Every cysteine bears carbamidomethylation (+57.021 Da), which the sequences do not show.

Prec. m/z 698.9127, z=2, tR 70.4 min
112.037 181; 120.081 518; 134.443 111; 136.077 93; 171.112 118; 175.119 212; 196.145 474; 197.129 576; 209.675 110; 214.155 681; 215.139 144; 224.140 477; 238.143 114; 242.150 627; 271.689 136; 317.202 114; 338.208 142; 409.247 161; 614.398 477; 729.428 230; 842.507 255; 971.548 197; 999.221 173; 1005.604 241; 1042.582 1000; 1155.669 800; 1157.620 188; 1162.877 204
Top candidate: QLIAEIDVLLGGR, probable, 90% or QLLAEIDVLLGGR, outside chance, 5%
Mods: none; Chemical formula: C62H109N17O19; Matched intensity: 61%; Observed mass: 1395.811 Da; Residues whose order the peaks leave open: Q1-L2, V8-G12
Ions assigned (best match):
ion	m/z
int. LG	171.112
y1+	175.119
a2+	214.155
b2-H2O+	224.140
b2+	242.150
b3-NH3+	338.208
b4-NH3+	409.247
y6+	614.398
y7+	729.428
y8+	842.507
y9+	971.548
y10+	1042.582
y11+	1155.669

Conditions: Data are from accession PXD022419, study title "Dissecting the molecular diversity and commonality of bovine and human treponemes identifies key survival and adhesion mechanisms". Conditions of this sample: organism: Treponema pedis; material: cell pellet. Enzymatic digestion was performed using trypsin. Measured on Q Exactive.